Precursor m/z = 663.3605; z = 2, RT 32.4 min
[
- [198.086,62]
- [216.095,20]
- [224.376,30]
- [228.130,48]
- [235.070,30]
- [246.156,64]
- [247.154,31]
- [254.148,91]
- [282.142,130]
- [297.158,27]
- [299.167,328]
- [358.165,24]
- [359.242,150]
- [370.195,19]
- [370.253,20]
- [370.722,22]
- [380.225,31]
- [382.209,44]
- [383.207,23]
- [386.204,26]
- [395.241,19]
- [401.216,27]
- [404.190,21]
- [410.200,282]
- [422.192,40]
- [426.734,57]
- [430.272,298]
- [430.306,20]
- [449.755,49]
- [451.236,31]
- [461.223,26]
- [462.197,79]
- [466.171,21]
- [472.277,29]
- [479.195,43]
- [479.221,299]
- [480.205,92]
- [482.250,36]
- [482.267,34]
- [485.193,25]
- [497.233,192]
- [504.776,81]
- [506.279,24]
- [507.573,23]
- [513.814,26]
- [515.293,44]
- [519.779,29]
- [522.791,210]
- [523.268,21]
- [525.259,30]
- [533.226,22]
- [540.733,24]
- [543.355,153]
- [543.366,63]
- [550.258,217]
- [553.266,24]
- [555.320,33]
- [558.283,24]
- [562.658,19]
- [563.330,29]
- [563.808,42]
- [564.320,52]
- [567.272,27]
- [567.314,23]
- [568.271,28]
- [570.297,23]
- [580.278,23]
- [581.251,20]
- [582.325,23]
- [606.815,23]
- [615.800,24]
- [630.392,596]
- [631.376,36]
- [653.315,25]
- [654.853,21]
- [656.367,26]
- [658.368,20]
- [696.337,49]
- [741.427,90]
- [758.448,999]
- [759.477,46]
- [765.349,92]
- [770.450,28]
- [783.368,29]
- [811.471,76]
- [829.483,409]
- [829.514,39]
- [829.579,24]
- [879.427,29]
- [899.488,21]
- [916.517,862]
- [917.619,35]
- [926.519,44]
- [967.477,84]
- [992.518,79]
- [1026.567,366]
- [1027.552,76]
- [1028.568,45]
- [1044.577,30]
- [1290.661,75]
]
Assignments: y2 +AR (246.156) | y3 +L (359.242) | y4 +A (430.272) | y5 +L (543.366) | y6 +S (630.392) | y7 +Q (758.448) | y8 +A (829.483) | y9 +S (916.517) | y10 +Q (1044.577) | y10(2+) (522.791) | b3 +[Gln->pyro-Glu]-QAV (282.142) | b4 +Q (410.200) | b5 +S (497.233) | b6 +A (568.271) | b7 +Q (696.337) | b8 +S (783.368) | b10 +LA (967.477) | y7-NH3 (741.427) | y7-H2O(2+) (370.722) | y8-H2O (811.471) | y9-NH3 (899.488) | y9-H2O(2+) (449.755) | y10-H2O (1026.567) | y10-NH3 (1027.552) | y11-H2O(2+) (563.330) | y11-NH3(2+) (563.808) | b5-H2O (479.221) | b5-NH3 (480.205) | b6-H2O (550.258) | b8-H2O (765.349) | b9-NH3 (879.427) | a3 (254.148) | a4 (382.209) | parent-NH3(2+) (654.853) | internal QS-H2O (198.086) | internal QS (216.095) | internal AVQS (386.204)
What it could be:
* [Gln->pyro-Glu]-QAVQSAQSLALAR - 99%
Elemental formula: C56H96N18O19
Calculated monoisotopic mass: 1324.7099 Da
Precursor error: -2.6 ppm
Intensity explained: 72%
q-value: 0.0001
Observed mass: 1324.706 Da
Order not fixed by the main ion series: Q1-V3, A12-R13

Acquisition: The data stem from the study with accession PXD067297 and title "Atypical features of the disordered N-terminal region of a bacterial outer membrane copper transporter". The sample was prepared from Caulobacter vibrioides NA1000. Digestion protease: trypsin. Note that the instrument was timsTOF Pro.